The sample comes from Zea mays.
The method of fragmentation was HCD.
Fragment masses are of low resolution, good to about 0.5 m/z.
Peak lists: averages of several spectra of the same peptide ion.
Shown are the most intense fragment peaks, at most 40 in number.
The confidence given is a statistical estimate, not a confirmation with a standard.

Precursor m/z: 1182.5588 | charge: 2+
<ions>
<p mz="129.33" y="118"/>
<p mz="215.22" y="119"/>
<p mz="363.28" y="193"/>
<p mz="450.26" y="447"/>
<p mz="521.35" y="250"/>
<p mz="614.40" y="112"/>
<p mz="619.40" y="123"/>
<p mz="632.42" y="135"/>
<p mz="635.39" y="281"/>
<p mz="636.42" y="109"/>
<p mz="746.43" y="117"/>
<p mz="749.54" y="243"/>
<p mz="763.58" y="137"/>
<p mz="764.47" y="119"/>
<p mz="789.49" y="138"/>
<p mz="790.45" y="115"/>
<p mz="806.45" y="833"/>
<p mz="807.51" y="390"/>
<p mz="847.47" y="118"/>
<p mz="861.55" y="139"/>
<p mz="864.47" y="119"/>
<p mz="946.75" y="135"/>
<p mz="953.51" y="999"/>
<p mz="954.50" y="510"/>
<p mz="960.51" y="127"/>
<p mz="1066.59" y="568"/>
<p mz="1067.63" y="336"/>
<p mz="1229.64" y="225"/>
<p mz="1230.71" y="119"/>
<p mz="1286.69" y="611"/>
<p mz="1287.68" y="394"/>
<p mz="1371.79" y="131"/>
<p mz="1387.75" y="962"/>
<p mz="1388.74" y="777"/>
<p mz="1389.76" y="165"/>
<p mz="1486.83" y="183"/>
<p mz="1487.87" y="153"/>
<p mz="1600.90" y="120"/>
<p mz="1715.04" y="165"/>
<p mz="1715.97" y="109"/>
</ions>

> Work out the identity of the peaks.
215.22: b2; 363.28: y3; 450.26: y4; 521.35: y5; 632.42: b7-H2O; 635.39: y6; 636.42: y6 iso1; 746.43: b8-H2O; 749.54: y7; 764.47: b8; 789.49: y8-NH3; 806.45: y8; 807.51: y8 iso1; 861.55: b9-NH3; 953.51: y9; 954.50: y9 iso1; 960.51: b10-NH3; 1066.59: y10; 1067.63: y10 iso1; 1229.64: y11; 1230.71: y11 iso1; 1286.69: y12; 1287.68: y12 iso1; 1387.75: y13; 1388.74: y13 iso1; 1486.83: y14; 1487.87: y14 iso1; 1600.90: y15; 1715.04: y16; 1715.97: y16 iso1

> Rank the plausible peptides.
1) LTGSSGFNNVTGYIFGNNASSEK (prob. 99%)

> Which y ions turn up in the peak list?
y3, y4, y5, y6, y7, y8, y9, y10, y11, y12, y13, y14, y15 and y16.

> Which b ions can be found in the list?
b2 and b8.

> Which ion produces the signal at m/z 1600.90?
The peak at m/z 1600.90 belongs to y15, i.e. the last 15 residues (NVTGYIFGNNASSEK), charge 1+.